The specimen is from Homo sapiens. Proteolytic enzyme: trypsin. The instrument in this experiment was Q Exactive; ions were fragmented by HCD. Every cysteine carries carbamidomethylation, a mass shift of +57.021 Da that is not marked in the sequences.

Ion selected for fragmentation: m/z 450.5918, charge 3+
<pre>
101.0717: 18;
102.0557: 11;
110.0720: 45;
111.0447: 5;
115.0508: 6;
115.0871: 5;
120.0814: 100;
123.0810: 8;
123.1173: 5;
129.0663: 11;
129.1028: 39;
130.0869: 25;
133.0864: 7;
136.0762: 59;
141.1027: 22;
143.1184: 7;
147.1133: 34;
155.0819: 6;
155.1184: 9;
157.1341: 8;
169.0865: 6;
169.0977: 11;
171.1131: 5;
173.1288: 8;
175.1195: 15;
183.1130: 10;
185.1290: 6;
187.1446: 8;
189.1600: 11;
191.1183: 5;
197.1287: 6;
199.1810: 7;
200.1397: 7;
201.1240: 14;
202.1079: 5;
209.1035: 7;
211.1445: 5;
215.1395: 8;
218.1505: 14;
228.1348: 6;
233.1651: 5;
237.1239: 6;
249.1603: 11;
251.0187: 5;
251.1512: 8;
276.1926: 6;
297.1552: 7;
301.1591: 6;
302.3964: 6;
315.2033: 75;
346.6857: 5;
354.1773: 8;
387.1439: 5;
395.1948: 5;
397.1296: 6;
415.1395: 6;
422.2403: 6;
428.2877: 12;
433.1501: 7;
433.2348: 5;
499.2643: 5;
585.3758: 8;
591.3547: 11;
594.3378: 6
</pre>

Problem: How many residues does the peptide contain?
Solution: It has 10 residues.

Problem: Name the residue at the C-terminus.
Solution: It is lysine (K).

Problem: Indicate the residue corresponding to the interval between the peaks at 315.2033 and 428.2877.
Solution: Delta = 113.0844; match: leucine or isoleucine (L/I) (residue mass 113.0841).

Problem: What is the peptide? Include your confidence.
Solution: QK(gg)QLFYLPAK
ID confidence: 99%
Close rivals: none close

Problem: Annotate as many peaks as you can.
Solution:
m/z 101.0717: a1
m/z 120.0814: immonium F
m/z 129.1028: y1-H2O
m/z 130.0869: y1-NH3
m/z 136.0762: immonium Y
m/z 141.1027: PA-CO internal
m/z 147.1133: y1
m/z 169.0977: PA internal
m/z 200.1397: y2-H2O
m/z 201.1240: y2-NH3
m/z 211.1445: LP internal
m/z 218.1505: y2
m/z 315.2033: y3
m/z 354.1773: b2-NH3
m/z 428.2877: y4
m/z 499.2643: b3
m/z 591.3547: y5
m/z 594.3378: b4-H2O

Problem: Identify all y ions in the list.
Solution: y1, y2, y3, y4 and y5.